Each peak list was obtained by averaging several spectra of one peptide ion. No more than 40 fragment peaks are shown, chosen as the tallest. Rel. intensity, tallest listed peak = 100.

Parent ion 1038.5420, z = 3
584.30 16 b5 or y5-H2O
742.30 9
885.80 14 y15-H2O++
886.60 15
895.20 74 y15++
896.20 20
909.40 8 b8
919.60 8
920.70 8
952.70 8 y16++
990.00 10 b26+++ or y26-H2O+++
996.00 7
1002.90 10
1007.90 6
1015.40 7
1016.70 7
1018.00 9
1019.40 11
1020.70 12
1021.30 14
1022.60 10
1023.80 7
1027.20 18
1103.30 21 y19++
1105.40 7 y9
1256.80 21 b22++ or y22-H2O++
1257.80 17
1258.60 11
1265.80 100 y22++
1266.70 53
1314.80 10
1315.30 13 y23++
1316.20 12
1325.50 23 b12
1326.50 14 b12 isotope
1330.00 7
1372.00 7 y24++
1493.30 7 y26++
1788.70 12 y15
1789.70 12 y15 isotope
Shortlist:
1) KNEIVPIDSTLDPETLQDHHTQLTQIK (prob. 90%)
Mods: none | Elemental formula: C135H221N37O47 | Monoisotopic mass: 3112.6041 Da | Backbone bonds with an ion: 8 of 26

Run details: The sample material stems from Rattus norvegicus. Note that fragmentation was by CID. Low-resolution MS/MS; allow 0.5 m/z on fragment masses.